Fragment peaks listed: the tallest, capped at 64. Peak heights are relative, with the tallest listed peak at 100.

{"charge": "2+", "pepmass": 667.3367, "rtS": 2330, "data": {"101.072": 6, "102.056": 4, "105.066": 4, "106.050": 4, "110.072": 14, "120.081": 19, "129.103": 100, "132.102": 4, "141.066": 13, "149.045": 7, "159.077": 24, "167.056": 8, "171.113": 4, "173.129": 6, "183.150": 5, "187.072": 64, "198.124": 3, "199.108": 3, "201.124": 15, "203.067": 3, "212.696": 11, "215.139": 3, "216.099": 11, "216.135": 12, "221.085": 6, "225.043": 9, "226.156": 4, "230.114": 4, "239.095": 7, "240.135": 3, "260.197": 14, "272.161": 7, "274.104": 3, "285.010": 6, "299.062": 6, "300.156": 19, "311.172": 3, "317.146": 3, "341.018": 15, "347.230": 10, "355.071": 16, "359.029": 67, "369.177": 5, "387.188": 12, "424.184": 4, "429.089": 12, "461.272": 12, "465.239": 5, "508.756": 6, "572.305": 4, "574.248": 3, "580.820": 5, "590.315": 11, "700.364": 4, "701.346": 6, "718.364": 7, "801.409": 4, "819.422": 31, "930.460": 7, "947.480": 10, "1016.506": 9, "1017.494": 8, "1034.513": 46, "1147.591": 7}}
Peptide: GEISQTQENSKL
How sure: secure
Modified residues: none | Molecular formula: C54H92N16O23 | Precursor error: +5.0 ppm | Matched intensity: 51% | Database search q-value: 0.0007 | From protein: Centrosomal protein of 97 kDa (CEP97, Q8IW35) | Protein positions: 830-841 | Species: Homo sapiens | Stretches of unproven order: G1-E2, T6-Q7
Fragment assignments: 187.072 is b2, 1034.513 is y9, 819.422 is y7, 159.077 is a2, 300.156 is b3, 201.124 is internal IS, 260.197 is y2, 216.135 is internal SK, 387.188 is b4, 461.272 is y4, 216.099 is internal SQ, 590.315 is y5, 947.480 is y8, 347.230 is y3, 1016.506 is y9-H2O, 1017.494 is y9-NH3, 930.460 is y8-NH3, 272.161 is a3, 1147.591 is y10, 173.129 is internal IS-CO, 101.072 is imm Q, 508.756 is y9-H2O 2+, 701.346 is y6-NH3, 369.177 is b4-H2O, 465.239 is y8-H2O 2+, 102.056 is imm E, 132.102 is y1, 572.305 is y5-H2O, 230.114 is internal QT, 700.364 is y6-H2O, 801.409 is y7-H2O, 317.146 is internal SQT, 198.124 is internal SK-H2O

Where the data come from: Organism of origin: Homo sapiens. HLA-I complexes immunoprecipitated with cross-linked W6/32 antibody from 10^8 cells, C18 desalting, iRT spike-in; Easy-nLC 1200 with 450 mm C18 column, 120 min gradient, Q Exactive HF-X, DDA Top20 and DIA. Sample details: strain: HAP1; material: cultured cells; extract: HLA class I immunopeptides (W6/32 immunoprecipitation). These are peptides measured without any protease digest. Fragmentation: HCD.